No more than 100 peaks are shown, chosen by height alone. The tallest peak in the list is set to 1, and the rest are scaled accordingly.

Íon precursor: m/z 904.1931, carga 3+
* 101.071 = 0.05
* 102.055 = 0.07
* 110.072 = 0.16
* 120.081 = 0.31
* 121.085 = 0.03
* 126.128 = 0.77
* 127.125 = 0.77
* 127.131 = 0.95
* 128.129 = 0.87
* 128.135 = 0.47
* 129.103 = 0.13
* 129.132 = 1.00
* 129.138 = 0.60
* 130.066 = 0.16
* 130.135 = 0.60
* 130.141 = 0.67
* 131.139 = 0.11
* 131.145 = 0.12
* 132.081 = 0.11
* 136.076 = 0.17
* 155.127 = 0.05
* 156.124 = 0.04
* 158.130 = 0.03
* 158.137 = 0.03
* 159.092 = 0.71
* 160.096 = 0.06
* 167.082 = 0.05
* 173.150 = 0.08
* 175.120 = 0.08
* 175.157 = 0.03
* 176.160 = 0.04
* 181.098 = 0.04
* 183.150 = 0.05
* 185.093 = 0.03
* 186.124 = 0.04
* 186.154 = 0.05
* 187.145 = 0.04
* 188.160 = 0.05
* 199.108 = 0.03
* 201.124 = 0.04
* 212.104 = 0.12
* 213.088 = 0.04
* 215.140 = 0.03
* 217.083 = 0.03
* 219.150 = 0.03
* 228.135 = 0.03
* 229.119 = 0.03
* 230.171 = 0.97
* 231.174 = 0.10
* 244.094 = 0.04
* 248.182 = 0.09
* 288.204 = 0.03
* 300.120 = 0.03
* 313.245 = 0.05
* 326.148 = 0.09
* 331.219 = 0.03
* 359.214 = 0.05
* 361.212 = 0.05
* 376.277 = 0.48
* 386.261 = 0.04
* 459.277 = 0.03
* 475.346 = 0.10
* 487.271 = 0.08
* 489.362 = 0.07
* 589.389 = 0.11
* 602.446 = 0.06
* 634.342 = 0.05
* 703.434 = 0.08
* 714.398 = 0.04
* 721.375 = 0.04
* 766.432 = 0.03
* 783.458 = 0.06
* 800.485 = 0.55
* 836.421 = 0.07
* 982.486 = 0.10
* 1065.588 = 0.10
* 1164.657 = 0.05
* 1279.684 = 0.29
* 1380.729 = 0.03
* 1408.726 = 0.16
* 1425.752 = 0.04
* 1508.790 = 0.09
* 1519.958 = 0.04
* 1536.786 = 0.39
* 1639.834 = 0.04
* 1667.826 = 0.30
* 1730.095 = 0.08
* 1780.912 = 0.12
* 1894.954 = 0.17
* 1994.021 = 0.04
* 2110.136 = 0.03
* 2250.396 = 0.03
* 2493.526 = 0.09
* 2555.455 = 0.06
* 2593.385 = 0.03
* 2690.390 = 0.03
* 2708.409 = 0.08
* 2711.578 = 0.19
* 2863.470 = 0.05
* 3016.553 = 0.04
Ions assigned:
376.277,y1
489.362,y2
602.446,y3
359.214,b1
487.271,b3
634.342,b4
721.375,b5
982.486,b7
331.219,a1
459.277,a3
102.055,immonium E
120.081,immonium F
230.171,cleaved tag
126.128,reporter ion
127.125,reporter ion
127.131,reporter ion
128.129,reporter ion
128.135,reporter ion
129.132,reporter ion
129.138,reporter ion
130.135,reporter ion
130.141,reporter ion
131.139,reporter ion
131.145,reporter ion
121.085,immonium F M+1
231.174,cleaved tag M+1
Best candidate: [+229.1629]-EGAFSNFPISEETIK[+229.1629]LLK[+229.1629] (confidence 90%)
Precursor error: +0.5 ppm | Intensity explained: 58% | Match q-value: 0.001 | Measured neutral mass: 2709.557 Da | Order taken from the database: G2-A3, N6-F7, P8-K15

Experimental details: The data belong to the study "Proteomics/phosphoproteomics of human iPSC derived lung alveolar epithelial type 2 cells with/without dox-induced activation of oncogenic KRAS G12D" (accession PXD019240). This sample is of Homo sapiens origin. Conditions of this sample: strain: iPSC line with NKX2-1 GFP and SFTPC tdTomato reporters; material: iPSC-derived alveolar epithelial type 2 cells; genotype: doxycycline-inducible KRAS G12D in AAVS1; extract: whole proteome; tmt mix: doxycycline vs vehicle. The proteins had been digested by trypsin. MS instrument: Q Exactive HF-X. Multiply charged fragments may be listed at their singly charged m/z, since the data were charge-deconvoluted.